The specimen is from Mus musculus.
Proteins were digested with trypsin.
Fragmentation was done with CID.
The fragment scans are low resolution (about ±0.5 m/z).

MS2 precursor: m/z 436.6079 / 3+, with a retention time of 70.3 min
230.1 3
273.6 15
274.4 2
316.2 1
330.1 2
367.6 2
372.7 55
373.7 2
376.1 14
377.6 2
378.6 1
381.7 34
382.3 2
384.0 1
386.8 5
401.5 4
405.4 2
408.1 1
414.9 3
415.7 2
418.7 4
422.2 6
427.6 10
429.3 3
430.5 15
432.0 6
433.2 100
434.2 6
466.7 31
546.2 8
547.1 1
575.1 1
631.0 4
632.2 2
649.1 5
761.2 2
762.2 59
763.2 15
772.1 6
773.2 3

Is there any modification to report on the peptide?
Reportable modification: yes; a TMT 6/10/11-plex tag on the N-terminus and a TMT 6/10/11-plex tag on K8.

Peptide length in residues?
8 residues long.

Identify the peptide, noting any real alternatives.
- [+229.1629]-NAFSLLGK[+229.1629] (confidence 0.99)

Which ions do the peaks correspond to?
273.6 is y3^2+ | 330.1 is y4^2+ | 372.7 is b5-H2O^2+ | 376.1 is y1 | 381.7 is b5^2+ | 414.9 is b2 | 430.5 is parent-H2O^3+ | 433.2 is y2 | 434.2 is y2 M+1 | 466.7 is b7^2+ | 546.2 is y3 | 547.1 is y3 M+1 | 649.1 is b4 | 762.2 is b5 | 763.2 is b5 M+1